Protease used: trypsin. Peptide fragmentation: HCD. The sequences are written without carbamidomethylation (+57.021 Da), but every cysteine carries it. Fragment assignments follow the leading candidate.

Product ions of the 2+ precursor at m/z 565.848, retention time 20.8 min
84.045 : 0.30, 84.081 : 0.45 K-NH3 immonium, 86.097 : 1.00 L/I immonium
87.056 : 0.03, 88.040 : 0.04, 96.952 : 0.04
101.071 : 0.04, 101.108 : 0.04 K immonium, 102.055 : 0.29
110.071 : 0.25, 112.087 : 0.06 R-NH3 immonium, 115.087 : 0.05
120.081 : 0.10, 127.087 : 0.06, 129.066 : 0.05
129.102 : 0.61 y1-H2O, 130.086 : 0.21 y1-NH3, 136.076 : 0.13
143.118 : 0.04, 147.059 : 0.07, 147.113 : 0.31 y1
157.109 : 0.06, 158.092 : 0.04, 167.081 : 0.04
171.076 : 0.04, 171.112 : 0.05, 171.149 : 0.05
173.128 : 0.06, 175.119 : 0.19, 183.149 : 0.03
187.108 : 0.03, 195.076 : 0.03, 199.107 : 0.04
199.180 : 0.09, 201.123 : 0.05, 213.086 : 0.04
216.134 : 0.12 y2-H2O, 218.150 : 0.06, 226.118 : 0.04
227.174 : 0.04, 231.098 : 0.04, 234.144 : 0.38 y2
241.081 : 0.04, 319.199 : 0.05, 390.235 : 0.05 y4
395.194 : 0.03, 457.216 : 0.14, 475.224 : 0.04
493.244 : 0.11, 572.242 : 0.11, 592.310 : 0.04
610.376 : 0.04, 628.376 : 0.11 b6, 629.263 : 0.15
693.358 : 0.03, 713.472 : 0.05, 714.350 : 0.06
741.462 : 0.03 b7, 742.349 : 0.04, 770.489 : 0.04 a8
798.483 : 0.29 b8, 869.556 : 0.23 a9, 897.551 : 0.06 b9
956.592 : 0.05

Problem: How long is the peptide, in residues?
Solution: A total of 11 residues.

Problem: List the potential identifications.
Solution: RIVATSLGVSK [99%]

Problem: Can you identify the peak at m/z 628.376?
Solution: The annotation at m/z 628.376 is b6, which stands for the first 6 residues (RIVATS), charge 1+.